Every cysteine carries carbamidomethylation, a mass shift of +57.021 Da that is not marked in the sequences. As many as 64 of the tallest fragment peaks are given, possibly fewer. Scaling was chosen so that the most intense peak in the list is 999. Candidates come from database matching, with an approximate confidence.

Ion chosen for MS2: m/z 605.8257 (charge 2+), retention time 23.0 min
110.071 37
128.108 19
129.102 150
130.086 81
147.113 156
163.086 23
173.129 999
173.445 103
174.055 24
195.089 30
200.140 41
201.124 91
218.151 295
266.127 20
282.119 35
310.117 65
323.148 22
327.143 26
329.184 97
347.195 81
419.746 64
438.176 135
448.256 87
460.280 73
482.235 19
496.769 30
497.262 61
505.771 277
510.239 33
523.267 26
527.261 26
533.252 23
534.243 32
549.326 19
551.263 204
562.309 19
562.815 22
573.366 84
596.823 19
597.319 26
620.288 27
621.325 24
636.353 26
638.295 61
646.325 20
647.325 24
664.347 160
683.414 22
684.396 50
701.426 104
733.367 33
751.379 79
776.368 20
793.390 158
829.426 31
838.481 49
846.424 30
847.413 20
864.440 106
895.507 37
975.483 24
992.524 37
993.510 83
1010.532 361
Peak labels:
immonium H: 110.071
y1-H2O+: 129.102
y1-NH3+: 130.086
y1+: 147.113
a2+: 173.129
int(GH): 195.089
y2-H2O+: 200.140
b2+: 201.124
y2+: 218.151
int(HQ): 266.127
int(N(deam)GH): 310.117
int(GHQ): 323.148
y3-H2O+: 329.184
y3+: 347.195
y7++: 419.746
int(N(deam)GHQ): 438.176
y8++: 448.256
y4+: 460.280
y9-H2O++: 496.769
b9++: 497.262
y9++: 505.771
b5+: 510.239
y10++: 562.309
y10++ iso1: 562.815
y5+: 573.366
prec-H2O++: 596.823
prec-NH3++: 597.319
b6-H2O+: 620.288
b6+: 638.295
y6-H2O+: 683.414
y6-NH3+: 684.396
y6+: 701.426
b7-H2O+: 733.367
b7+: 751.379
y7+: 838.481
y8+: 895.507
y9-H2O+: 992.524
b9+: 993.510
y9+: 1010.532
Top candidate: SIN(deam)GHQLIEAK
How sure: secure, 99%
Modified residues: deamidation on N3
Bonds covered: 10 of 10
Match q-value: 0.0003
Protein match: Metallo-beta-lactamase domain protein (HMPREF0397_1186, D5RDA1)
Location: 118-128
Protein's organism: Fusobacterium nucleatum
Observed mass: 1209.637 Da
Stretches of unproven order: none

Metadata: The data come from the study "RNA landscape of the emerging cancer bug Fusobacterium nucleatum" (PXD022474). The sample is from Fusobacterium nucleatum subsp. nucleatum ATCC 23726. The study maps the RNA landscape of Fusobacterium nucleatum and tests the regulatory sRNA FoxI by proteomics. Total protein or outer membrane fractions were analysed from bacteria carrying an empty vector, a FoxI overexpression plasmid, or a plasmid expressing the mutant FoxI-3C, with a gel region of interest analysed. The digesting enzyme was trypsin. Spectra were acquired by HCD fragmentation; the instrument was Orbitrap Fusion.